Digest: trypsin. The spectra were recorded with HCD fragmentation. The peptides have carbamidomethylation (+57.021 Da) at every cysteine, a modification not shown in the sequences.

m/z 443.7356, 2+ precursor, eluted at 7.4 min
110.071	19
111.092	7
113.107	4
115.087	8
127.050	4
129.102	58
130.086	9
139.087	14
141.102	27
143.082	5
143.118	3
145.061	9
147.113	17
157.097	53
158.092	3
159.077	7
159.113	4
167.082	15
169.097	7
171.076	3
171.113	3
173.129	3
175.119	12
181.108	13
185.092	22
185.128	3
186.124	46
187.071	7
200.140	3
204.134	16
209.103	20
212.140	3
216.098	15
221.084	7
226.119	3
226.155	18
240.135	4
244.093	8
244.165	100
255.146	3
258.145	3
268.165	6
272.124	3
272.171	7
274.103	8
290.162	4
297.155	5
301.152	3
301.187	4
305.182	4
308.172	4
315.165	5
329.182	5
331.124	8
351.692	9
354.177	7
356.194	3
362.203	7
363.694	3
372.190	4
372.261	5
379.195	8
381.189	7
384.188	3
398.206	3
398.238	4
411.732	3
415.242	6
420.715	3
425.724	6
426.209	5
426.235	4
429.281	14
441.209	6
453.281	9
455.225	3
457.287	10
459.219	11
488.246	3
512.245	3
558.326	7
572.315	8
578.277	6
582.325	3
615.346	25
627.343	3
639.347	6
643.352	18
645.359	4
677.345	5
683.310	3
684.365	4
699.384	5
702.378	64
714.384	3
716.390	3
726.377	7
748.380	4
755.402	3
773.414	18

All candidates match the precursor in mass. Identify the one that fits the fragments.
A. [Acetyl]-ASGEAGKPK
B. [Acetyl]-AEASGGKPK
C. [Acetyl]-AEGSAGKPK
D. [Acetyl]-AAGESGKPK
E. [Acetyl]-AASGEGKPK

Choice E, [Acetyl]-AASGEGKPK. b and y ion matches: 5 for A, 5 for B, 5 for C, 9 for D and 11 for E.

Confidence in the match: high
Fragment annotation: 244.165 y(2), 702.378 y(7), 129.102 y(1)-H2O, 157.097 a(2), 615.346 y(6), 185.092 b(2), 226.155 y(2)-H2O, 773.414 y(8), 147.113 y(1), 216.098 int ASG, 167.082 b(2)-H2O, 429.281 y(4), 130.086 y(1)-NH3, 351.692 y(7)++, 244.093 int GEG, 274.103 int SGE, 331.124 int SGEG, 558.326 y(5), 315.165 int EGK, 297.155 int EGK-H2O, 372.261 y(3), 684.365 y(7)-H2O, 372.190 int GEGK, 755.402 y(8)-H2O, 272.124 b(3)